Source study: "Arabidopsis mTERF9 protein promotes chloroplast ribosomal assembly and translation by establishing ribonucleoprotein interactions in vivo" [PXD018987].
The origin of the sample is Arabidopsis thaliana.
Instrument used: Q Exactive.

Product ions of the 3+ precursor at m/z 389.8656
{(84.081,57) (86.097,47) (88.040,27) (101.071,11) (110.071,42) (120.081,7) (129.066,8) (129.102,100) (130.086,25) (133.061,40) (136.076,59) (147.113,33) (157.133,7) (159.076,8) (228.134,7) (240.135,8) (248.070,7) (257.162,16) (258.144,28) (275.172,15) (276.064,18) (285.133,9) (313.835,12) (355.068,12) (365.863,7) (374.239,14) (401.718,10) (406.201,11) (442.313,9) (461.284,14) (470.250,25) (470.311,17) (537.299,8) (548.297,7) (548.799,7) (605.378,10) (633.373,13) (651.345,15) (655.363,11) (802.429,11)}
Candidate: DC[+57.0215]IKNYVQK
Confidence: 99%
Competing matches: nothing close
Monoisotopic mass: 1166.5754 Da | Precursor error: -0.4 ppm | Intensity explained: 62% | Order taken from the database: D1-C2, I3-K4
Fragment annotation:
ion	m/z
y1-H2O	129.102
immonium Y	136.076
immonium K-NH3	84.081
immonium L/I	86.097
y1	147.113
y2-NH3	258.144
a1	88.040
y1-NH3	130.086
b2	276.064
y2-H2O	257.162
y2	275.172
y5	651.345
y3	374.239
immonium Q	101.071
int(KNY)	406.201
y4	537.299
a2	248.070